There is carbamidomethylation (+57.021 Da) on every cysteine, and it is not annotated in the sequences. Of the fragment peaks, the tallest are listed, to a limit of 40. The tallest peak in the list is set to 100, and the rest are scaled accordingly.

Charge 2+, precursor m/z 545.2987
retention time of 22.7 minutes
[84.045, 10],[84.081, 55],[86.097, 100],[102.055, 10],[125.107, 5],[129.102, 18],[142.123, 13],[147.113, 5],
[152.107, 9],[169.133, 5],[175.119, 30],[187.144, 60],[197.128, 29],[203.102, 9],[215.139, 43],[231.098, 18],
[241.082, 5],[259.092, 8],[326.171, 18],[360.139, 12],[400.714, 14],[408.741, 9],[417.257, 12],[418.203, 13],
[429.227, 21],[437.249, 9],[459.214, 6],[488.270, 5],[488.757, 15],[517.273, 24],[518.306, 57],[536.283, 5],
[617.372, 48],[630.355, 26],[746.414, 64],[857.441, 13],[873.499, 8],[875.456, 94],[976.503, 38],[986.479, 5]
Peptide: LTEEVTK(gg)R, 0.99
Chemical formula: C45H80N14O17
Precursor error: +0.2 ppm
Backbone bonds with an ion: 7 of 7
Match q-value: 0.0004
Organism: Mus musculus
Peak identities:
175.12,y1
417.26,y2
518.31,y3
617.37,y4
746.41,y5
875.46,y6
976.50,y7
488.76,y7++
215.14,b2
857.44,y6-H2O
429.23,y6-H2O++
197.13,b2-H2O
326.17,b3-H2O
187.14,a2
203.10,TE-CO internal
231.10,TE internal
241.08,EE-H2O internal
259.09,EE internal
360.14,TEE internal
84.05,imm(E-H2O)
86.10,imm(L/I)
102.06,imm(E)

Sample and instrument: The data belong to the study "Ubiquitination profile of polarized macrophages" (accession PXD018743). Taxon: Mus musculus. The sample: material: macrophages; treatment: vehicle (PBS); extract: K-ε-GG ubiquitin remnant peptide enrichment. Cleavage enzyme: trypsin. MS/MS on Q Exactive, fragmentation by HCD.